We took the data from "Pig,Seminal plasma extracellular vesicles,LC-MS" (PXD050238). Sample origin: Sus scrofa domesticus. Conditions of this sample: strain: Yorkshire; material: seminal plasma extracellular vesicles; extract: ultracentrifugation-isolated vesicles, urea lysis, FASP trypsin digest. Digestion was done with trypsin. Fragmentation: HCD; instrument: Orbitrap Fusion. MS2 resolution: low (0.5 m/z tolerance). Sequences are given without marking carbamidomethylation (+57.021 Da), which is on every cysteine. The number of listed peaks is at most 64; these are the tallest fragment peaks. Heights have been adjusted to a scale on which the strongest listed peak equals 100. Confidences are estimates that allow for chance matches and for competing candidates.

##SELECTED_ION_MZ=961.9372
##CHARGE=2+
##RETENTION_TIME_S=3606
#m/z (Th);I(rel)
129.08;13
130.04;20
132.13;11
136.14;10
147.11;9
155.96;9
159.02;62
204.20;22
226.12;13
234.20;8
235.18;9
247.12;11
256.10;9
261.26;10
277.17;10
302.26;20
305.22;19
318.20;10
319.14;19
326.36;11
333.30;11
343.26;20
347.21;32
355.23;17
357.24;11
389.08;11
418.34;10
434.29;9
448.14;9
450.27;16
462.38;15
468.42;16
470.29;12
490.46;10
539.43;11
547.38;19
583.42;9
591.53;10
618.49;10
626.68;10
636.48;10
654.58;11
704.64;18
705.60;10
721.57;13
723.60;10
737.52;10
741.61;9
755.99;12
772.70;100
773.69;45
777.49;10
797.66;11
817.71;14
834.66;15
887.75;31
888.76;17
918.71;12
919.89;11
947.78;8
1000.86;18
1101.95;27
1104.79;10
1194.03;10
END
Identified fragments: 234.20 -> y2 +SK | 418.34 -> y4 +LA | 547.38 -> y5 +E | 772.70 -> y7 +PQ | 887.75 -> y8 +D | 1000.86 -> y9 +L | 1101.95 -> y10 +T | 347.21 -> b2 +WC | 434.29 -> b3 +S | 636.48 -> b5 +SD | 618.49 -> b5-H2O | 773.69 -> y7 13C | 888.76 -> y8 13C
Likeliest peptide: WCSSDWTLDPQELASK 99%
Mods: only the fixed ones
Calculated monoisotopic mass: 1921.8516 Da
Backbone bonds with an ion: 10 of 15
Precursor neutral mass: 1921.860 Da
Order taken from the database: W1-C2, S4-D5, P10-Q11, L13-A14, S15-K16